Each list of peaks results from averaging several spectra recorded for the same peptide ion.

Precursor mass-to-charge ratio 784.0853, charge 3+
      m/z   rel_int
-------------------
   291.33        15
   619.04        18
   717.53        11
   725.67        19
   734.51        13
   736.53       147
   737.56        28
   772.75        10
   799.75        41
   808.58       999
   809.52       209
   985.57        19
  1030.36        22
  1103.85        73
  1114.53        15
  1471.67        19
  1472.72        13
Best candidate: (+144.10)-FYK(+144.10)EEEK(+144.10)NDPEFAK(+144.10) (0.90)
Modified residues: an iTRAQ 4-plex tag on the N-terminus, an iTRAQ 4-plex tag on K3, an iTRAQ 4-plex tag on K7 and an iTRAQ 4-plex tag on K14
Intensity explained: 63%
Stretches of unproven order: F1-E5, K7-D9, P10-A13
Explained peaks:
ion	m/z
y(1)	291.33
b(9)++	808.58
b(5)	985.57
b(6)	1114.53

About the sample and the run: Sample from Arabidopsis thaliana. MS2 fragmentation method: CID. MS2 resolution: low (0.5 m/z tolerance).